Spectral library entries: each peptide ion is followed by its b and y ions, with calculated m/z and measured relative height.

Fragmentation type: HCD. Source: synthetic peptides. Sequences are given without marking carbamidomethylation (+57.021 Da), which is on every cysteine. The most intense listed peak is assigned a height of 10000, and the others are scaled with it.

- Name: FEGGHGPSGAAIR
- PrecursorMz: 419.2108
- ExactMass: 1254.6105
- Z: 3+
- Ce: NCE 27
Mass | height | Annotation
175.119 | 773 | y1
180.124 | 40 | y3++
215.642 | 38 | y4++
264.614 | 168 | b5++
277.118 | 1418 | b2
288.203 | 229 | y2
293.124 | 97 | b6++
336.195 | 476 | y7++
341.651 | 31 | b7++
359.240 | 696 | y3
364.706 | 139 | y8++
430.277 | 384 | y4
433.236 | 3403 | y9++
461.746 | 591 | y10++
487.299 | 981 | y5
490.257 | 10000 | y11++
528.220 | 113 | b5
554.778 | 5479 | y12++
574.331 | 1024 | y6
585.242 | 202 | b6
671.383 | 3601 | y7
728.405 | 5796 | y8
826.348 | 43 | b9
897.385 | 44 | b10

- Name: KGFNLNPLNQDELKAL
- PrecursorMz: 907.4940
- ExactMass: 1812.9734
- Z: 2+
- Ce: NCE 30
Mass | height | Annotation
132.102 | 181 | y1
186.124 | 273 | b2
203.139 | 289 | y2
331.234 | 5640 | y3
333.192 | 723 | b3
444.318 | 1608 | y4
447.235 | 535 | b4
499.775 | 254 | b9++
560.319 | 2553 | b5
563.804 | 648 | b10++
573.361 | 760 | y5
621.317 | 1117 | b11++
674.362 | 6743 | b6
685.839 | 1453 | b12++
688.388 | 455 | y6
742.381 | 736 | b13++
771.415 | 578 | b7
806.428 | 851 | b14++
816.446 | 525 | y7
841.947 | 10000 | b15++
843.446 | 280 | y15++
884.499 | 3846 | b8
930.489 | 1024 | y8
998.542 | 1671 | b9
1043.573 | 235 | y9
1126.600 | 741 | b10
1140.626 | 4167 | y10
1241.627 | 1272 | b11
1254.669 | 1068 | y11
1367.753 | 328 | y12
1370.670 | 2604 | b12
1483.754 | 2345 | b13

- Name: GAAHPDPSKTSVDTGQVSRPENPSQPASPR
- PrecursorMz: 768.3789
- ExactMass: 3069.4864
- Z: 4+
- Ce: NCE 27
Mass | height | Annotation
264.150 | 801 | y5++
337.162 | 6357 | b4
420.222 | 645 | y8++
481.738 | 1136 | b10++
525.254 | 1364 | b11++
527.294 | 2646 | y5
549.242 | 2935 | b6
574.788 | 877 | b12++
590.291 | 772 | y11++
632.302 | 2966 | b13++
668.342 | 811 | y12++
682.826 | 1232 | b14++
711.336 | 622 | b15++
711.858 | 2964 | y13++
733.326 | 1254 | b8
737.365 | 1173 | y21+++
744.693 | 903 | b22+++
761.392 | 2321 | y14++
775.366 | 958 | b16++
806.054 | 765 | b24+++
824.900 | 1034 | b17++
825.421 | 1862 | y15++
841.425 | 6177 | y24+++
853.932 | 4082 | y16++
861.421 | 1510 | b9
904.456 | 5493 | y17++
912.118 | 10000 | y26+++
961.969 | 6333 | y18++
962.469 | 8594 | b10
1011.504 | 1722 | y19++
1049.501 | 641 | b11
1055.020 | 2482 | y20++
1105.543 | 1698 | y21++

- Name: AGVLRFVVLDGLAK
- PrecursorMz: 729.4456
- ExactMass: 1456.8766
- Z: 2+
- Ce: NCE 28
Mass | height | Annotation
147.113 | 5308 | y1
218.150 | 7412 | y2
228.134 | 654 | b3
331.234 | 704 | y3
341.218 | 193 | b4
372.232 | 186 | b7++
388.255 | 10000 | y4
421.766 | 443 | b8++
478.308 | 271 | b9++
497.319 | 599 | b5
503.282 | 1779 | y5
535.821 | 719 | b10++
564.332 | 2988 | b11++
615.882 | 332 | y11++
616.366 | 1525 | y6
620.874 | 441 | b12++
644.388 | 202 | b6
656.393 | 403 | b13++
693.927 | 216 | y13++
715.435 | 1332 | y7
743.456 | 1396 | b7
814.503 | 534 | y8
842.525 | 2412 | b8
955.609 | 1593 | b9
961.572 | 702 | y9
1070.636 | 6206 | b10
1127.657 | 3914 | b11
1240.741 | 3542 | b12
1311.778 | 3264 | b13
1329.825 | 554 | y12

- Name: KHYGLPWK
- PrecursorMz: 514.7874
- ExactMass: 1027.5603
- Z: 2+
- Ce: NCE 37
Mass | height | Annotation
147.113 | 3716 | y1
266.161 | 1807 | b2
333.192 | 3386 | y2
348.695 | 216 | b6++
429.224 | 461 | b3
430.245 | 10000 | y3
450.740 | 2479 | y7++
543.329 | 585 | y4
599.330 | 2006 | b5
600.350 | 2092 | y5
696.383 | 165 | b6
763.414 | 3660 | y6
882.462 | 191 | b7
900.473 | 1006 | y7